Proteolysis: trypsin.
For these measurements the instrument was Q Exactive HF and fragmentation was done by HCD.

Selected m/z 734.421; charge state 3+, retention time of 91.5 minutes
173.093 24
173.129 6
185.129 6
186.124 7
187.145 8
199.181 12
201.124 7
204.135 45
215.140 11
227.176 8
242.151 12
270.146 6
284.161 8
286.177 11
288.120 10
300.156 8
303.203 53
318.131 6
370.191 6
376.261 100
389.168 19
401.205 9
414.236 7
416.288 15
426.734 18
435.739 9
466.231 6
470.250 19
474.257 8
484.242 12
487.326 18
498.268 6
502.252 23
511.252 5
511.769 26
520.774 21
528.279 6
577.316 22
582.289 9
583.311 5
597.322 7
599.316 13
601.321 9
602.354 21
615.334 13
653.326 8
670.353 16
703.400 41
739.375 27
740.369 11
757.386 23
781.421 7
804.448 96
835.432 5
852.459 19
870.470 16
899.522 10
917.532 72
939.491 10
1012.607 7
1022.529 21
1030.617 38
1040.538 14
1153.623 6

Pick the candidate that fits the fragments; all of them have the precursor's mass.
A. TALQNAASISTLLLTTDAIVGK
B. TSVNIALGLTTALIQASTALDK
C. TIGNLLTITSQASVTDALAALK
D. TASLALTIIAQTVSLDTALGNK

Answer: A (TALQNAASISTLLLTTDAIVGK). Matched b and y ions stand at 17 for A, 0 for B, 1 for C and 1 for D.

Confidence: almost certain, 99%
Ion assignments:
204.135 y2
303.203 y3
416.288 y4
487.326 y5
602.354 y6
703.400 y7
804.448 y8
917.532 y9
1030.617 y10
173.093 b2
286.177 b3
414.236 b4
528.279 b5
599.316 b6
670.353 b7
757.386 b8
870.470 b9
186.124 y2-H2O
899.522 y9-H2O
1012.607 y10-H2O
511.252 b5-NH3
582.289 b6-NH3
653.326 b7-NH3
739.375 b8-H2O
852.459 b9-H2O
939.491 b10-H2O
1040.538 b11-H2O
1153.623 b12-H2O
173.129 SI-CO internal
185.129 AL internal
187.145 TL-CO internal
199.181 LL-CO internal
201.124 SI internal
215.140 TL internal
227.176 LL internal
242.151 LQ internal
288.120 TDA internal
300.156 DAI internal
318.131 TTD internal
389.168 TTDA internal
401.205 TDAI internal